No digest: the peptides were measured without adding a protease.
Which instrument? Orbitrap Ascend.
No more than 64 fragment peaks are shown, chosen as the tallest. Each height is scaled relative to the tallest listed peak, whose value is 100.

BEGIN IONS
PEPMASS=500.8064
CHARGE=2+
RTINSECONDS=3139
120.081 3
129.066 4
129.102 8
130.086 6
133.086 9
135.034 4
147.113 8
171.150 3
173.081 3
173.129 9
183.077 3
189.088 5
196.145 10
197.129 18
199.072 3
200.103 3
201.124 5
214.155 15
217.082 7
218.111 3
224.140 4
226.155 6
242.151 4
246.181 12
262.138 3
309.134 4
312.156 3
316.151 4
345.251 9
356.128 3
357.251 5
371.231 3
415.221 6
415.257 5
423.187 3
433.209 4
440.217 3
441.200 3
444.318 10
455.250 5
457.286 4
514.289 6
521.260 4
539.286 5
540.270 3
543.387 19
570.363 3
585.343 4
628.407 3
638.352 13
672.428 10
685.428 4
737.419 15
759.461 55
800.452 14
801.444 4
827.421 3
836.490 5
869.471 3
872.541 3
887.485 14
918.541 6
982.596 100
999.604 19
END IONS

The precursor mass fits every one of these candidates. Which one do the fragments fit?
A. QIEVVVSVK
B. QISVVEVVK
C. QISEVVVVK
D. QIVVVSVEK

Candidate C. b and y ions matched in the spectrum: 5 for A, 7 for B, 9 for C and 4 for D.

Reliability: high
Assignments:
y7: 759.461
y5: 543.387
b7-H2O: 737.419
a2: 214.155
b6-H2O: 638.352
y2: 246.181
y6: 672.428
y4: 444.318
y3: 345.251
y1: 147.113
y1-H2O: 129.102
y1-NH3: 130.086
internal-SEVV: 415.221
b5-H2O: 539.286
b8-H2O: 836.490
b2-H2O: 224.140
internal-SEV: 316.151
b2: 242.151
b5-NH3: 540.270
b3-NH3: 312.156
b4-NH3: 441.200
y7-H2O(2+): 371.231
b4-H2O: 440.217
y8: 872.541
Probably mixed in: ISTEVNPKL, charge 2, m/z 500.79; its peaks: b2 201.124, y3 357.251, y5 570.363, y7 800.452, b8 869.471, y8 887.485